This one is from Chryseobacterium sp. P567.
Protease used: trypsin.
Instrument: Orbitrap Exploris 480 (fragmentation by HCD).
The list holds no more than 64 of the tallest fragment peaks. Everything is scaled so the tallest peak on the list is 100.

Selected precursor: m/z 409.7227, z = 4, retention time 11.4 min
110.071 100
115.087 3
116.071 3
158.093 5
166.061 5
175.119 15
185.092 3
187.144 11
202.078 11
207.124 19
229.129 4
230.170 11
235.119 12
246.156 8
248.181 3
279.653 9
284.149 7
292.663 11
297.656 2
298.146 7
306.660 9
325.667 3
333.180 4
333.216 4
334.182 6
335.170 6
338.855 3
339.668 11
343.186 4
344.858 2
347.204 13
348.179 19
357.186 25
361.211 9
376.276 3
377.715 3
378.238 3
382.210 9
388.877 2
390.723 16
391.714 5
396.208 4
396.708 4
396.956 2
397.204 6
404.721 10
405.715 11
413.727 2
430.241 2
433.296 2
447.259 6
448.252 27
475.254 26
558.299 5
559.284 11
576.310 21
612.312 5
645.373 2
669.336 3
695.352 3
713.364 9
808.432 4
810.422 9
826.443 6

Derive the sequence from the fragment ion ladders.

Charge 4+ and m/z 409.7227 put the neutral mass of the precursor at 1634.862 Da.

y ions in order from the C-terminus, measured from water plus a proton (19.018):
y1 175.119: +156.101 = R
y2 246.156: +71.037 = A
y3 347.204: +101.048 = T
y4 448.252: +101.048 = T
y5 576.310: +128.058 = Q
y7 810.422: +234.112 = a gap, perhaps A + Y, or F + S, or H + P
From the last y ion up to MH+: 825.45 = an unresolved gap

b ladder, read from the N-terminal end, beginning with a proton (1.007):
b1 361.211: +360.204 = M with the terminal +229.16
b2 475.254: +114.043 = N
b3 612.312: +137.058 = H
b4 713.364: +101.052 = T
b5 826.443: +113.079 = L/I

That gives (tmt)-MNHTL[234.112 Da]QTTAR; these steps do not settle the rest. L stands for leucine or isoleucine, which have the same mass.

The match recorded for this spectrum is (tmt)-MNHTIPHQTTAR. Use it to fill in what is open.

PH weighs 234.112, for the gap of 234.112.
Calculated mass 1634.851 Da; observed 1634.862 Da.

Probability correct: 0.90
Assigned peaks:
m/z 110.071: immonium H
m/z 158.093: y1-NH3
m/z 175.119: y1
m/z 207.124: internal PH-CO
m/z 229.129: y2-NH3
m/z 230.170: intact tag
m/z 235.119: internal PH
m/z 246.156: y2
m/z 279.653: y5-H2O++
m/z 297.656: b3-H2O++
m/z 298.146: b3-NH3++
m/z 306.660: b3++
m/z 333.216: a1
m/z 347.204: y3
m/z 348.179: b4-H2O++
m/z 357.186: b4++
m/z 361.211: b1
m/z 396.708: y7-H2O++
m/z 397.204: y7-NH3++
m/z 404.721: b5-H2O++
m/z 405.715: y7++
m/z 413.727: b5++
m/z 430.241: y4-H2O
m/z 447.259: a2
m/z 448.252: y4
m/z 475.254: b2
m/z 558.299: y5-H2O
m/z 559.284: y5-NH3
m/z 576.310: y5
m/z 612.312: b3
m/z 695.352: b4-H2O
m/z 713.364: b4
m/z 808.432: b5-H2O
m/z 810.422: y7
m/z 826.443: b5